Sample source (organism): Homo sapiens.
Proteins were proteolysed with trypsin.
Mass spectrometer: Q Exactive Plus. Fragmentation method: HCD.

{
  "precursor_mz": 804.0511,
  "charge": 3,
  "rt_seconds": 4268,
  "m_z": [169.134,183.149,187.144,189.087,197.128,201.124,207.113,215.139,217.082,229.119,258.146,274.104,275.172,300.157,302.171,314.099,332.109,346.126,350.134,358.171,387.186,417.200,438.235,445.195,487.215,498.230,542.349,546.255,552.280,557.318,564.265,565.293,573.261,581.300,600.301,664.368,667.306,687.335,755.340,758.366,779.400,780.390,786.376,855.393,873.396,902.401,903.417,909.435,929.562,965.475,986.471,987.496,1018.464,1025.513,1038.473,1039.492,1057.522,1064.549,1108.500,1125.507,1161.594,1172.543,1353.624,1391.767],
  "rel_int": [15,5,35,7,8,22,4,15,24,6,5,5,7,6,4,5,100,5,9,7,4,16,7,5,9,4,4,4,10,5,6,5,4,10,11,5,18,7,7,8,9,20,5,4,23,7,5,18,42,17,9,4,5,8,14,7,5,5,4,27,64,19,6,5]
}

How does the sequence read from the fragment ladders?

The 3+ precursor ion, m/z 804.0511, has neutral mass 2409.131 Da.

In the y series, reading runs from the C-terminus and begins at water plus a proton (19.018):
y2 275.172: +256.154 = a gap that fits K + Q (order open)
y3 438.235: +163.063 = Y
y4 552.280: +114.045 = N
y5 667.306: +115.026 = D
y6 780.390: +113.084 = L/I
y7 909.435: +129.045 = E
y8 1038.473: +129.038 = E
y9 1125.507: +87.034 = S
y11 1353.624: +228.117 = a gap that fits D + L/I, or E + V (order open)
Taking the last y ion from MH+ leaves 1056.51 = a gap (residues unknown)

Starting from a proton (1.007), the b series reads from the N-terminus:
b ion 358.171: +357.164 = a gap (residues unknown)
b ion 487.215: +129.044 = E
b ion 600.301: +113.086 = L/I
b ion 687.335: +87.034 = S
b ion 758.366: +71.031 = A
b ion 873.396: +115.030 = D
b ion 986.471: +113.075 = L/I
b ion 1057.522: +71.051 = A
b ion 1172.543: +115.021 = D

From b 1172.543, y 1125.507 and the neutral mass: 113.10 = L/I

Reading, N- to C-terminus: (357.164 Da)ELSADLADLSEELDNY(256.154 Da) (unresolved stretches are given as masses). L is written for L/I.

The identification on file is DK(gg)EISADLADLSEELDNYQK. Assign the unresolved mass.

357.164: DK(gg), 357.165 by calculation
256.154: QK, 256.154 by calculation
Calculated mass 2409.118 Da; observed 2409.131 Da.

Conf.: near certain, 99%
Explained peaks: y2-NH3 = 258.15, int. SAD = 274.10, y2 = 275.17, int. ADL = 300.16, int. SEE = 346.13, b2 = 358.17, int. ISAD = 387.19, y3 = 438.24, int. DLSE = 445.20, b3 = 487.22, y4 = 552.28, b4 = 600.30, y5 = 667.31, b5 = 687.34, b6 = 758.37, y6 = 780.39, b7-H2O = 855.39, b7 = 873.40, y7 = 909.44, b8 = 986.47, y18-NH3++ = 1018.46, y8 = 1038.47, b9 = 1057.52, y9 = 1125.51, b10 = 1172.54, y11 = 1353.62